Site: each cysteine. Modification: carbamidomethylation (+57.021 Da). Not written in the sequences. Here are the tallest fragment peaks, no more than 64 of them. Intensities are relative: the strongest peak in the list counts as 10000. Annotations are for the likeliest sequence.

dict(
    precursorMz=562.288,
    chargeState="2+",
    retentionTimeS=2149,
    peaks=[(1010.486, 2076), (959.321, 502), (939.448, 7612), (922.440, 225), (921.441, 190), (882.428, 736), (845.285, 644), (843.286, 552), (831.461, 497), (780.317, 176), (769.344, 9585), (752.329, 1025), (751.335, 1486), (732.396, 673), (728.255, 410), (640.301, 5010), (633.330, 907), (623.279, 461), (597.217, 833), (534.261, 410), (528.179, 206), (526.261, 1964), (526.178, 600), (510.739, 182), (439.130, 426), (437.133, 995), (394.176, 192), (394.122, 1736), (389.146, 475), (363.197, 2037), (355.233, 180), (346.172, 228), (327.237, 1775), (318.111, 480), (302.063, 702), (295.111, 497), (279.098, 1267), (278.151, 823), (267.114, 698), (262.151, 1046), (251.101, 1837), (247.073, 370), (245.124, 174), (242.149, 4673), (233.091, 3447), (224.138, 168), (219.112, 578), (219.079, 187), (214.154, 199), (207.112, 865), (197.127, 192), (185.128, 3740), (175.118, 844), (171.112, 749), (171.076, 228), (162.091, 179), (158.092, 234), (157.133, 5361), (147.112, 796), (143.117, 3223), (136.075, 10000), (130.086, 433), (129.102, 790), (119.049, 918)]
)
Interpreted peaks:
175.118: y1 +R
262.151: y2 +S
363.197: y3 +T
526.261: y4 +Y
640.301: y5 +N
769.344: y6 +E
882.428: y7 +I
939.448: y8 +G
1010.486: y9 +A
185.128: b2 +LA
242.149: b3 +G
355.233: b4 +I
158.092: y1-17
245.124: y2-17
346.172: y3-17
623.279: y5-17
751.335: y6-18
921.441: y8-18
224.138: b3-18
157.133: a2
214.154: a3
327.237: a4
143.117: internal-GI-28
171.112: internal-GI
136.075: Imm-Y
First choice: LAGIENYTSR, secure, 99%
Mods: none
Elemental formula: C48H78N14O17
Explained intensity: 70%
Bond coverage: 9 of 9
Source protein: Protein naked cuticle homolog 2 (NKD2, Q969F2)
Location: 250-259
Neutral mass: 1122.561 Da
Stretches of unproven order: none

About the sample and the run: Organism(s): Homo sapiens. Fragmentation mode: HCD.